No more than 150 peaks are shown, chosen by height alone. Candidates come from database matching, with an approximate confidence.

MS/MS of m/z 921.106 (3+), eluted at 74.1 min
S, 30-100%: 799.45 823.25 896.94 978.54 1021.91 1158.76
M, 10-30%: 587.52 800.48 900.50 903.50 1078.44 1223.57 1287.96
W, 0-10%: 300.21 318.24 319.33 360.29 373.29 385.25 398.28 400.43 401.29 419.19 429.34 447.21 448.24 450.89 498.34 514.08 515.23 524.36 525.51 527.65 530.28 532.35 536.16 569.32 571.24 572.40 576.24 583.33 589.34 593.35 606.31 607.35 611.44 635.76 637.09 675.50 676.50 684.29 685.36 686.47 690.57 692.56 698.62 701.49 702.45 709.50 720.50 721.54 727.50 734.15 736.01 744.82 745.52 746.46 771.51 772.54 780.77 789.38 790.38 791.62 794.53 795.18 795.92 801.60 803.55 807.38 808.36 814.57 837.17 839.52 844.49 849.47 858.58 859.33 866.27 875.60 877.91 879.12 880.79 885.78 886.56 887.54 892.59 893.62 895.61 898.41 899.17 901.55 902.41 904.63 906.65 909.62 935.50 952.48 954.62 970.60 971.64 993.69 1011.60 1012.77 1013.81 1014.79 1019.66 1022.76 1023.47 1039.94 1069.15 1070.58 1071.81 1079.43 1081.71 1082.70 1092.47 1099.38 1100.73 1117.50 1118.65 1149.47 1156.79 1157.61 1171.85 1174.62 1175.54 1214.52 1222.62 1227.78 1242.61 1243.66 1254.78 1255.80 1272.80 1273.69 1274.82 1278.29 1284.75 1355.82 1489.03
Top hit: STEEC[Carbamidomethyl]LSYFGVSETTGLTPDQVK[Carbamidomethyl]R, tentative; STEEC[Carbamidomethyl]LSYFGVSETTGLTPD[Carbamidomethyl]QVKR, doubtful
Ion assignments (best match): b(3) at 318.24; y(2) at 360.29; b(4) at 447.21; b(4) isotope at 448.24; y(4) at 587.52; y(5) at 702.45; y(13)^2 at 744.82; b(7)-H2O at 789.38; b(7)-H2O isotope at 790.38; y(6) at 799.45; y(6) isotope at 800.48; b(7) at 807.38; y(15)^2 at 823.25; y(23)-NH3^3 or y(23)-H2O^3 at 886.56; y(16)^2 at 896.94; y(7) at 900.50; y(7) isotope at 901.55; y(18)^2 at 1021.91; y(9) at 1070.58; y(19)^2 at 1078.44; b(9) at 1117.50; b(9) isotope at 1118.65; y(21)^2 at 1222.62; y(11) at 1272.80

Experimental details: The material is from Mus musculus. Sample details: strain: C57BL/6J; material: soleus muscle; treatment: spaceflight. Digestion enzyme: trypsin. Instrument for these spectra: LTQ Orbitrap Elite. Fragment tolerance: 0.5 m/z.